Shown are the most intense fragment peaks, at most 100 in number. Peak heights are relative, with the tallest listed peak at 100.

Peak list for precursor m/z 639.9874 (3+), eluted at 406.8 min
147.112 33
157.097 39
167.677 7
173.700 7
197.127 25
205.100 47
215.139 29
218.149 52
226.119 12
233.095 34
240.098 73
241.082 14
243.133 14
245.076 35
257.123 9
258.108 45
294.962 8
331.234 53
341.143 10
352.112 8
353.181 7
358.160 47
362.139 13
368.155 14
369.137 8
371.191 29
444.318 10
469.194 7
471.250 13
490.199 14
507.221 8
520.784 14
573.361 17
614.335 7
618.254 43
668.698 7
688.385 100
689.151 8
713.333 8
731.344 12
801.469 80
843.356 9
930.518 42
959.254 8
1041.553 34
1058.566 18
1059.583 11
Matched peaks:
y1 147.112
y2 218.149
y3 331.234
y4 444.318
y5 573.361
y6 688.385
y7 801.469
y8 930.518
y9 1058.566
b2 233.095
b3 362.139
b4 490.199
b5 618.254
b6 731.344
y9-NH3 1041.553
y9-H2O++ 520.784
b6-H2O 713.333
b7-NH3 843.356
a2 205.100
LE-CO internal 215.139
EQ-H2O internal 240.098
LE internal 243.133
DE internal 245.076
QQ internal 257.123
EQ internal 258.108
QLE-H2O internal 353.181
EID internal 358.160
QLE internal 371.191
Ranking:
#1 TMEQQLEQEIDEILAK 99%
Mods: none
Elemental formula: C81H136N20O31S
Calculated mass: 1916.9401 Da
Precursor mass error: +0.1 ppm
Share of listed intensity explained: 81%
Cleavages seen: 14 of 15
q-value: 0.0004
Precursor neutral mass: 1916.940 Da

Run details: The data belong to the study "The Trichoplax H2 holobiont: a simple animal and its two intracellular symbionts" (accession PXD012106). Species: Trichoplax sp. H2. Conditions of this sample: material: whole animals. The protease here was trypsin. Acquired on Q Exactive with HCD.